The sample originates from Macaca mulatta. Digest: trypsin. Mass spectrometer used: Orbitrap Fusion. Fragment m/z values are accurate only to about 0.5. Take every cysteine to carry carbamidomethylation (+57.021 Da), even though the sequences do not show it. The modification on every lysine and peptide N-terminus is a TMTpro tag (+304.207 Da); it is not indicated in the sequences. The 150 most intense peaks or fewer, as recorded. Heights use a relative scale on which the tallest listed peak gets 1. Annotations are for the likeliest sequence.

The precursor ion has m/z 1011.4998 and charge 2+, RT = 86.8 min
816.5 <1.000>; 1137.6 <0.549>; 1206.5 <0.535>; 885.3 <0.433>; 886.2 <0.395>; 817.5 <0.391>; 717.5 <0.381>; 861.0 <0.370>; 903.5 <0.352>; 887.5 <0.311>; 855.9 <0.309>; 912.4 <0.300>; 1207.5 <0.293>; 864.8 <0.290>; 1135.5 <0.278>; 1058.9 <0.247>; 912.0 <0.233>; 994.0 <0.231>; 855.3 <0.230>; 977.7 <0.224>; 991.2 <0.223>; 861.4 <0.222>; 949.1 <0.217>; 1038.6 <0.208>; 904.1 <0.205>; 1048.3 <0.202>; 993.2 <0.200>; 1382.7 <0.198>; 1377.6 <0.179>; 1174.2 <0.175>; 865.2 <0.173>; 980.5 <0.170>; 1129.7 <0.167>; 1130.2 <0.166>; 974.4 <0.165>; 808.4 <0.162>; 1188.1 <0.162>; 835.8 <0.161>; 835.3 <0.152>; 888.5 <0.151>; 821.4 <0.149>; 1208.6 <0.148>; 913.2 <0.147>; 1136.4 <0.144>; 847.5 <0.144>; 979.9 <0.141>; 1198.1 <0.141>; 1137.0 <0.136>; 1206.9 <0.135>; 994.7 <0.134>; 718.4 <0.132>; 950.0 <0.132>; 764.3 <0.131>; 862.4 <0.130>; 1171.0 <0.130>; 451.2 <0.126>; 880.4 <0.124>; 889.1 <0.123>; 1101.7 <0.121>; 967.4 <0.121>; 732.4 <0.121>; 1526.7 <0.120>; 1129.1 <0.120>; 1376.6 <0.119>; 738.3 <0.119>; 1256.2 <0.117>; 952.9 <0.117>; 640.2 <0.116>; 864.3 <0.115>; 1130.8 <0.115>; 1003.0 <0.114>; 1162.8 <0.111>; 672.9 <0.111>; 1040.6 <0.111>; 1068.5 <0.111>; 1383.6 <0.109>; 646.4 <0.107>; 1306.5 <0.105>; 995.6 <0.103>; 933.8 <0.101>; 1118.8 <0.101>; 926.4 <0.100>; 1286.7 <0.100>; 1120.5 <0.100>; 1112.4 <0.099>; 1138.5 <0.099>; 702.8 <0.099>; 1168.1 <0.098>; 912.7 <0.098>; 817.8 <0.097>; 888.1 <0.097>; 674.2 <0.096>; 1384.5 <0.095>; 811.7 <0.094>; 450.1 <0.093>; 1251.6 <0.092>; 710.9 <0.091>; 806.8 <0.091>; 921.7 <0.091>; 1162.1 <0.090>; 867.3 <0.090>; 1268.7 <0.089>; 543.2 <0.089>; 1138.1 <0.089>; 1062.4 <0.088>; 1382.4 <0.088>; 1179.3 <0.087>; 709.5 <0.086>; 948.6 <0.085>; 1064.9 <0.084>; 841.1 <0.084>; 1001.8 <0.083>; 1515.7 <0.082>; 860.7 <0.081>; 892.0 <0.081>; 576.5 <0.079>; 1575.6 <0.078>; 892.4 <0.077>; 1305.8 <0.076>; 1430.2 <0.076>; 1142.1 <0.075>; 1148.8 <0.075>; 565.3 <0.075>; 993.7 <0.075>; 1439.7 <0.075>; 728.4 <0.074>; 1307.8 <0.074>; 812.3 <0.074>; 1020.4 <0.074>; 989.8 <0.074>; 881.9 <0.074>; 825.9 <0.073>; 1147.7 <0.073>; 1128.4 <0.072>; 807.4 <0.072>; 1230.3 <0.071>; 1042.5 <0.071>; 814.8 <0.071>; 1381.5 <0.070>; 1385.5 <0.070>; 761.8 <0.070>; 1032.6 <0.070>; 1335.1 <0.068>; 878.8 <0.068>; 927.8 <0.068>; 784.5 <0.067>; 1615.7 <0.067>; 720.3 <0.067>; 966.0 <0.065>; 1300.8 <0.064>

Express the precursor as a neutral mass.
Multiplying (m/z − 1.00728) by 2 gives a neutral mass of 2020.985 Da.

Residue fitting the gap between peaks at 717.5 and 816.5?
Gap 99.0: valine (V), residue mass 99.1.

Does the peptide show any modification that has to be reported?
No.

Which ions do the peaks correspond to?
- 640.2: y6+
- 885.3: y8+ +NM
- 1048.3: y9+ +Y
- 1135.5: y10+ +S
- 1206.5: y11+ +A
- 1376.6: y13+ +AV
- 1575.6: y15+ +QA
- 646.4: b4+
- 717.5: b5+ +A
- 816.5: b6+ +V
- 974.4: b8+ +AS
- 1137.6: b9+ +Y
- 1251.6: b10+ +N
- 1382.7: b11+ +M
- 1439.7: b12+ +G
- 1526.7: b13+ +S
- 565.3: y5-H2O+
- 718.4: b5+ M+1
- 817.5: b6+ M+1
- 1136.4: y10+ M+1
- 1383.6: b11+ M+1

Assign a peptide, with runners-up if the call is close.
AAQAAVASYNMGSNSLY (confidence 99%)

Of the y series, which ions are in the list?
y6, y8, y9, y10, y11, y13 and y15.

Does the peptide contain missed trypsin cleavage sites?
No site was missed.

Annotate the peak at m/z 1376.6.
Ion y13+ is the peak at m/z 1376.6: the last 13 residues (AVASYNMGSNSLY), charge 1+.

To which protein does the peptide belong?
Cystatin E/M (CST6, A0A5F8AIP9), residues 59 to 75; the same sequence is also encoded elsewhere (other genes: 1).